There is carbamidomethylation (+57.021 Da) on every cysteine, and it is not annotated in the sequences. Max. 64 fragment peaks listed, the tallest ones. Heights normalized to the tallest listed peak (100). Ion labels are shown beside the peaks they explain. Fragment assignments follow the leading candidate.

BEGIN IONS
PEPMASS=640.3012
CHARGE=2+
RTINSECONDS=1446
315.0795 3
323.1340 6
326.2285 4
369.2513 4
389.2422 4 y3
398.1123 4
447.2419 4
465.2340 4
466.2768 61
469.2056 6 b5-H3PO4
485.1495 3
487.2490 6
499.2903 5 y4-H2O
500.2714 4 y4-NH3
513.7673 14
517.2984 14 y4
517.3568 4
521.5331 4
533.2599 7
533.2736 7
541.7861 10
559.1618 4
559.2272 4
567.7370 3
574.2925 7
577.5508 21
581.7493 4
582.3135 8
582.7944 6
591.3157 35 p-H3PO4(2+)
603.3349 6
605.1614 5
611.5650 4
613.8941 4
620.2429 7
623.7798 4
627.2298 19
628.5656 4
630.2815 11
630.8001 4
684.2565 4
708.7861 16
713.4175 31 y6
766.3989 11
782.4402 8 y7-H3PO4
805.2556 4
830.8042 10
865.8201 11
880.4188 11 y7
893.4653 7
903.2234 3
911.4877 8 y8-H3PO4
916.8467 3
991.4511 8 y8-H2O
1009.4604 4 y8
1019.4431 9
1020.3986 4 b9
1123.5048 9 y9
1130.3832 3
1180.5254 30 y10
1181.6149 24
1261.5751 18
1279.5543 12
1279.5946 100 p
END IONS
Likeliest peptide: VGNES(+79.97)PVQELK (confidence 99%)
Modified residues: phosphorylation on S5
Precursor mass error: +1.7 ppm
Cleavages seen: 8 of 10
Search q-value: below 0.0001
Observed mass: 1278.588 Da
Stretches of unproven order: P6-V7, L10-K11

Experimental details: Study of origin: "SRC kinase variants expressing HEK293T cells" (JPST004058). The sample originates from Homo sapiens. Recorded for this sample: strain: HEK293T; material: cell lysate; extract: TiO2 phosphopeptide enrichment. Peptides were produced with trypsin as the protease.